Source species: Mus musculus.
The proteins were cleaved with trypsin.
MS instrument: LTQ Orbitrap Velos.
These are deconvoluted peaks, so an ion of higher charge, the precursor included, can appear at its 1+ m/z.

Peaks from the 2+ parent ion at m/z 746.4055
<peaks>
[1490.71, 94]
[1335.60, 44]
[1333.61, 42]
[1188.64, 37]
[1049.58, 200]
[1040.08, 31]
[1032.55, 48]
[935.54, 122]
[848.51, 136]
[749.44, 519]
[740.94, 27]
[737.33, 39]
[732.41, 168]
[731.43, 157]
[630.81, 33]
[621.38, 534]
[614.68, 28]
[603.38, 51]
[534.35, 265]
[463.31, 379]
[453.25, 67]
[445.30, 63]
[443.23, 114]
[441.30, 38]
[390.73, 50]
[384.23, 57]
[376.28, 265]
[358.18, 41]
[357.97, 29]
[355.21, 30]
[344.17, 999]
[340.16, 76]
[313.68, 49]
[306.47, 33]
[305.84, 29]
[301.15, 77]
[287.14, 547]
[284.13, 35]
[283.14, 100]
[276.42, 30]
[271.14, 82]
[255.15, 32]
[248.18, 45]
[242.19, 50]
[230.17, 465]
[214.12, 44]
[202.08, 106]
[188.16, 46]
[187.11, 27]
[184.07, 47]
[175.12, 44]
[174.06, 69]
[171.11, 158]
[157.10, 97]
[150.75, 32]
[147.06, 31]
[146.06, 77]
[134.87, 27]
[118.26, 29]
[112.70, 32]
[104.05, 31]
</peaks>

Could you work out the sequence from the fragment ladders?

Precursor m/z 746.4055, charge 2+, neutral mass 1490.796 Da.

Stepping through the y ions from the C-terminus, beginning from water plus a proton (19.018):
y1 376.28: +357.26 = K(+229.16)
y2 463.31: +87.03 = S
y3 534.35: +71.04 = A
y4 621.38: +87.03 = S
y5 749.44: +128.06 = Q
y6 848.51: +99.07 = V
y7 935.54: +87.03 = S
y8 1049.58: +114.04 = N
Going from the last y ion to the whole peptide (MH+): 442.22 = an open gap

With a proton (1.007) as the starting point, the b ladder from the N-terminus reads:
b1 174.06: +173.05 = M with the terminal +42.01
b2 287.14: +113.08 = L/I
b3 344.17: +57.03 = G
b4 443.23: +99.06 = V

Result: [+42.0106]-MIGVNSVQSASK[+229.1629], 1490.797 Da (calculated). Note that the steps do not separate L from I.

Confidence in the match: 0.99
Annotation:
mz,ion
104.05,imm(M)
146.06,a1
157.10,int GV
171.11,int IG
174.06,b1
184.07,int NS-H2O
202.08,int NS
214.12,int VN
230.17,intact tag
271.14,int GVN
283.14,int VNS-H2O
287.14,b2
301.15,int VNS
344.17,b3
376.28,y1
384.23,int IGVN
443.23,b4
445.30,y2-H2O
463.31,y2
534.35,y3
621.38,y4
731.43,y5-H2O
732.41,y5-NH3
749.44,y5
848.51,y6
935.54,y7
1049.58,y8
1188.64,y10-NH3